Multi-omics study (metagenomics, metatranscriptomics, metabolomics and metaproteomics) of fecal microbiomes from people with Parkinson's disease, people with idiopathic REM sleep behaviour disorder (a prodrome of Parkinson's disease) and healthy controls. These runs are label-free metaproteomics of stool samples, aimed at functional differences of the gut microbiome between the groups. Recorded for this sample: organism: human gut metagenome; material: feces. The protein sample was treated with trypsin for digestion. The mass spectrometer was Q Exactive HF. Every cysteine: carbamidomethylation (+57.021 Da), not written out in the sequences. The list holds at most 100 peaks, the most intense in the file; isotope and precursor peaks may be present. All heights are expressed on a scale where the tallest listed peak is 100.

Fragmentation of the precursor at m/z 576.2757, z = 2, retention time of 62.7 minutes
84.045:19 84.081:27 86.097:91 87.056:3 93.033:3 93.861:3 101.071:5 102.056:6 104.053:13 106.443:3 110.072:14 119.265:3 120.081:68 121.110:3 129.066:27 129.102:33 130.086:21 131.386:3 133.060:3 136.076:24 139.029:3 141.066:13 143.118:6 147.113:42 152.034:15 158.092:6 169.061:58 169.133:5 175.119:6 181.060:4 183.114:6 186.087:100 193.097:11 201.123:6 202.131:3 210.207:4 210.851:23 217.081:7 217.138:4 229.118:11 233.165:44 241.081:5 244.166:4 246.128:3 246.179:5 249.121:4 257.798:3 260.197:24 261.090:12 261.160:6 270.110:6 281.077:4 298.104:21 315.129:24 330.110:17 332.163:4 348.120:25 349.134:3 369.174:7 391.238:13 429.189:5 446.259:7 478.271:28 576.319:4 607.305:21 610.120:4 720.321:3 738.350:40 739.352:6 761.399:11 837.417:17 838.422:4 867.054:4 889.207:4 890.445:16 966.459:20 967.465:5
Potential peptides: {"GQEVMESMLK": "99%"}
Modifications: none
Elemental formula: C47H82N12O17S2
Precursor mass error: +0.5 ppm
Bonds covered: 8 of 9
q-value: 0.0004
Measured neutral mass: 1150.537 Da
Peak assignments: 186.09 is b2; 86.10 is imm L/I; 169.06 is b2-NH3; 147.11 is y1; 738.35 is y6; 129.10 is y1-H2O; 478.27 is y4; 84.08 is imm K-NH3; 348.12 is internal MES; 260.20 is y2; 315.13 is b3; 298.10 is b3-NH3; 607.31 is y5; 130.09 is y1-NH3; 966.46 is y8; 84.05 is imm E-H2O; 330.11 is internal MES-H2O; 837.42 is y7; 104.05 is imm M; 391.24 is y3; 261.09 is internal ME; 229.12 is internal EV; 217.08 is internal ES; 102.06 is imm E; 158.09 is a2; 201.12 is internal EV-CO; 739.35 is y6 isotope; 101.07 is imm Q; 967.47 is y8 isotope; 838.42 is y7 isotope; 332.16 is internal SML